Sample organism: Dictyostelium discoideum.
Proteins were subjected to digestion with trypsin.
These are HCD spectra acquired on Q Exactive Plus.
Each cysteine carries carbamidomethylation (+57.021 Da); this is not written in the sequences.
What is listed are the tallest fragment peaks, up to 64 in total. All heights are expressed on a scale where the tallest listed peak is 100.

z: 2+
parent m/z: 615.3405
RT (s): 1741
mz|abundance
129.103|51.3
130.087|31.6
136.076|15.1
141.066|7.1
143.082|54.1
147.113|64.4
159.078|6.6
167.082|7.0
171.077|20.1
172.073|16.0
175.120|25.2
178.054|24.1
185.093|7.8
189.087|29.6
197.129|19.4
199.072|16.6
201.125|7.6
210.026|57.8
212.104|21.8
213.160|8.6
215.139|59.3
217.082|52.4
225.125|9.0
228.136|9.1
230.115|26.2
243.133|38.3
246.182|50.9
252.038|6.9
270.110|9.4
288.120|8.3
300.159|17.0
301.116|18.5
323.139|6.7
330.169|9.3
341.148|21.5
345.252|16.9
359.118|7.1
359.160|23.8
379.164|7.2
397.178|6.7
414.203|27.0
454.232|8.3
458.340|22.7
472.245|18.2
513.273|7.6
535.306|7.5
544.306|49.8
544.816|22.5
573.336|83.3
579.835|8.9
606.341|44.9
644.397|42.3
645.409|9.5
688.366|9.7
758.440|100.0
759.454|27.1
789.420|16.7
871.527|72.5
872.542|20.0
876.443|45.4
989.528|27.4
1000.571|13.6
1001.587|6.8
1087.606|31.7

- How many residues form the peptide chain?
  The peptide has 12 residues.

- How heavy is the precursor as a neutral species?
  Taking the proton mass 1.00728 off the m/z and then multiplying by 2 gives 1228.666 Da.

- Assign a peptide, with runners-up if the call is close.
  AASELNGELVVK (0.99)

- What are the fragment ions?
  758.440 [y7], 871.527 [y8], 147.113 [y1], 143.082 [b2], 217.082 [int. SE], 129.103 [y1-H2O], 246.182 [y2], 544.306 [y10++], 606.341 [precursor-H2O++], 644.397 [y6], 1087.606 [y10], 130.087 [y1-NH3], 189.087 [int. SE-CO], 414.203 [int. ELNG], 230.115 [b3], 359.160 [b4], 458.340 [y4], 212.104 [b3-H2O], 341.148 [b4-H2O], 301.116 [int. NGE], 472.245 [b5], 300.159 [int. GEL], 345.252 [y3], 199.072 [int. SE-H2O], 172.073 [int. NG], 1000.571 [y9], 270.110 [int. ASE-H2O], 330.169 [int. SEL], 228.136 [int. LN], 213.160 [int. LV], 288.120 [int. ASE], 454.232 [b5-H2O], 535.306 [y10-H2O++], 141.066 [int. AS-H2O], 159.078 [int. AS]
Further peaks fit a co-eluting peptide: EIISTDPSITR/2 at m/z 616.33, with 175.120 [y1], 243.133 [b2], 573.336 [y5], 688.366 [y6], 876.443 [y8], 989.528 [y9]